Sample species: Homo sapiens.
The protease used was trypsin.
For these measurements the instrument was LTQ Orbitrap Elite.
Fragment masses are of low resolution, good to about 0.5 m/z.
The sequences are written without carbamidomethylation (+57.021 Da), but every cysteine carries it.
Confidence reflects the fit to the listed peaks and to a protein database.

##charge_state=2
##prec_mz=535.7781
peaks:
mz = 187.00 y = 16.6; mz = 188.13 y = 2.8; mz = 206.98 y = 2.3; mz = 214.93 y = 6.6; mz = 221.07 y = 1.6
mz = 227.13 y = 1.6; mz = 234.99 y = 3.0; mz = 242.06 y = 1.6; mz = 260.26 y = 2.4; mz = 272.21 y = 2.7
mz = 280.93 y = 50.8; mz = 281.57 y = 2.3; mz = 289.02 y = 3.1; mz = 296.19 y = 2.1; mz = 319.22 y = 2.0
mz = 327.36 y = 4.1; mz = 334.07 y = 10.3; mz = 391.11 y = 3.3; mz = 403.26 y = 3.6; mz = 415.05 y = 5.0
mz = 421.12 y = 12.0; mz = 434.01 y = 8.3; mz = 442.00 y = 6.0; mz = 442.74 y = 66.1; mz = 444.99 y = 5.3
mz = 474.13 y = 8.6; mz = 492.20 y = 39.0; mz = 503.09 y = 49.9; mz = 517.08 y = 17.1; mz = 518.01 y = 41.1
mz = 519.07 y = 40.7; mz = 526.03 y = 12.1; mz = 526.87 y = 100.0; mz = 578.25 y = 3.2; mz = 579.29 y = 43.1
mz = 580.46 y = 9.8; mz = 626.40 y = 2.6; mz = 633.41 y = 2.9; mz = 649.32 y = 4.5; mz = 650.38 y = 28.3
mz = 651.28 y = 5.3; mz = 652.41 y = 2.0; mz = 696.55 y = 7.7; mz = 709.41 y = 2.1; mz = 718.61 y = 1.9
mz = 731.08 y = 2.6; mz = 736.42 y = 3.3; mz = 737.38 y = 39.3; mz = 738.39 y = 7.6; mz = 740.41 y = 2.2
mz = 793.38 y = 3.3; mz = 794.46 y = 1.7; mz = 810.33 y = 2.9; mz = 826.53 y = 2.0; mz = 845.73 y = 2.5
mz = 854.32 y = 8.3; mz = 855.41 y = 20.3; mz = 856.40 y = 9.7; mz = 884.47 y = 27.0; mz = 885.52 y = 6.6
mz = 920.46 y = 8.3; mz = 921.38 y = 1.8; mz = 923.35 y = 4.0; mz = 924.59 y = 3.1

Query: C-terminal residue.
Lysine, symbol K.

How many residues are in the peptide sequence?
It contains 10 residues.

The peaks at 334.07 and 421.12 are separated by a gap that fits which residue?
A difference of 87.05 is observed; it matches serine (S), residue mass 87.03.

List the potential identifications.
* GEFSASPMLK(+4.03) [0.99]

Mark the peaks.
- 579.29: y5
- 650.38: y6 +A
- 737.38: y7 +S
- 884.47: y8 +F
- 442.74: y8²⁺
- 187.00: b2 +GE
- 334.07: b3 +F
- 421.12: b4 +S
- 920.46: b9
- 633.41: y6-NH3
- 403.26: b4-H2O
- 474.13: b5-H2O
- 492.20: b5 or y4
- 526.87: precursor-H2O²⁺
- 580.46: y5+i
- 651.28: y6+i
- 738.39: y7+i
- 885.52: y8+i
- 921.38: b9+i